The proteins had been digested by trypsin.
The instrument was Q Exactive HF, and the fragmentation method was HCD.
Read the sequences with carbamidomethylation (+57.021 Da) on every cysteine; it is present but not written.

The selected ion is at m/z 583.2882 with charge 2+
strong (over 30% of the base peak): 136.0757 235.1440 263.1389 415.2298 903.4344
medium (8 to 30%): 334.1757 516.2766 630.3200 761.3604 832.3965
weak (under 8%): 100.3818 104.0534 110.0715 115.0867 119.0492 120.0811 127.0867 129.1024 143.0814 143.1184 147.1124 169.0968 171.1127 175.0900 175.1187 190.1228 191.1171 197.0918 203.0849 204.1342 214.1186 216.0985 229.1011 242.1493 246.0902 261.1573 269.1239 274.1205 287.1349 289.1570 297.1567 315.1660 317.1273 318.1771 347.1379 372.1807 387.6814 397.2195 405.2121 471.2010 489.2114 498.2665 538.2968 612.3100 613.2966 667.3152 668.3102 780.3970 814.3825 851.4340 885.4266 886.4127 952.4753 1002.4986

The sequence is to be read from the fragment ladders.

Neutral mass 1164.562 Da (precursor m/z 583.2882, 2+).

Take water plus a proton (19.018) as the start and read the y series from the C-terminus:
y1 147.1124: +128.0946 = K
y2 204.1342: +57.0218 = G
y3 261.1573: +57.0231 = G
y4 318.1771: +57.0198 = G
y5 415.2298: +97.0527 = P
y6 516.2766: +101.0468 = T
y7 630.3200: +114.0434 = N
y8 761.3604: +131.0404 = M
y9 832.3965: +71.0361 = A
y10 903.4344: +71.0379 = A
y11 1002.4986: +99.0642 = V
From: last y ion; to: whole peptide (MH+); difference: 163.07 = Y

Starting from a proton (1.007), the b series reads from the N-terminus:
b2 263.1389: +262.1316 = possibly V + Y (order not shown)
b3 334.1757: +71.0368 = A
b4 405.2121: +71.0364 = A

With a calculated mass of 1164.560 Da, YVAAMNTPGGGK is the matched peptide.

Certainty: secure, 99%
Fragment annotation: imm. M (104.0534) | int AA-CO (115.0867) | y1-H2O (129.1024) | imm. Y (136.0757) | int AA (143.0814) | int VA-CO (143.1184) | y1 (147.1124) | int VA (171.1127) | int AM-CO (175.0900) | int AM (203.0849) | y2 (204.1342) | int NT (216.0985) | a2 (235.1440) | int VAA (242.1493) | int MN (246.0902) | y3 (261.1573) | b2 (263.1389) | int PGGG (269.1239) | int AAM (274.1205) | int AMN (317.1273) | y4 (318.1771) | b3 (334.1757) | int MNT (347.1379) | y8-H2O++ (372.1807) | b4 (405.2121) | y5 (415.2298) | y6-H2O (498.2665) | y6 (516.2766) | y7-H2O (612.3100) | y7-NH3 (613.2966) | y7 (630.3200) | y8 (761.3604) | y9-H2O (814.3825) | y9 (832.3965) | y10-H2O (885.4266) | y10-NH3 (886.4127) | y10 (903.4344) | y11 (1002.4986)